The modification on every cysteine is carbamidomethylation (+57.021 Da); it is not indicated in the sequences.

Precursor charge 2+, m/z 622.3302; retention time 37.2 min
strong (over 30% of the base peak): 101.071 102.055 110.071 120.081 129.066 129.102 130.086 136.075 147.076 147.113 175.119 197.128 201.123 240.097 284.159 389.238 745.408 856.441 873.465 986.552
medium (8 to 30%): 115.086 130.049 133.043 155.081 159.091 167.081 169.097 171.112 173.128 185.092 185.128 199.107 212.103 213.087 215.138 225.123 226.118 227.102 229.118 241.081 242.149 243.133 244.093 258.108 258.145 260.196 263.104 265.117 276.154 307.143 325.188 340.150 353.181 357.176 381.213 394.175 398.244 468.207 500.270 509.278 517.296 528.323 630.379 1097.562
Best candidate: EQLQDLQLEK
How sure: confident, 99%
Other possibilities: none
Calculated monoisotopic mass: 1242.6456 Da
Mass error: +0.2 ppm
Intensity explained: 43%
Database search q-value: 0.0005
Protein: Dynactin subunit 2-B-like (LOC116301145, A0A6P8IH23)
Position in protein: 148-157
Measured neutral mass: 1242.646 Da
Peptide ends: one end was not made by the enzyme
Residues the ladder does not order: E1-Q2
Ion assignments: 147.113 (y1), 276.154 (y2), 389.238 (y3), 517.296 (y4), 630.379 (y5), 745.408 (y6), 873.465 (y7), 986.552 (y8), 258.108 (b2), 129.102 (y1-H2O), 130.086 (y1-NH3), 258.145 (y2-H2O), 500.270 (y4-NH3), 856.441 (y7-NH3), 240.097 (b2-H2O), 241.081 (b2-NH3), 353.181 (b3-H2O), 102.055 (a1), 357.176 (internal-LQD), 101.071 (imm(Q))

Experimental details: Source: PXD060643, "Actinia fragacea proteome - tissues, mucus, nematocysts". Sample source (organism): Actinia fragacea. Conditions of this sample: extract: SDT buffer protein extract, trypsin digest. Protein digestion was performed with trypsin. Acquired on Q Exactive HF.